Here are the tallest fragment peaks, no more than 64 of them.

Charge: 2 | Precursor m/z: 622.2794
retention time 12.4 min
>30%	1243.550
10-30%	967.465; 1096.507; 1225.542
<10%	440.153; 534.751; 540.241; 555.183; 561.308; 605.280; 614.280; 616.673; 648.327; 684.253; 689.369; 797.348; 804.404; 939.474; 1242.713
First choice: (-17.03)-QHAKLQDYEE (99%)
Modified residues: cyclisation to pyroglutamate on the N-terminus; Monoisotopic mass: 1242.5517 Da; Precursor error: -6.0 ppm; Matched intensity: 84%; Bonds covered: 5 of 9; From protein: TropoNin T (tnt-3, A0A4V6M4Y3); Location: 921-930; Precursor neutral mass: 1242.544 Da; Residues whose order the peaks leave open: Q1-L5
Peak labels: 540.241 b9-NH3++, 555.183 y4, 561.308 b5, 689.369 b6, 804.404 b7, 967.465 b8, 1096.507 b9, 1243.550 precursor

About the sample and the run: The analysed material came from Caenorhabditis elegans. Cleaved with Glu-C.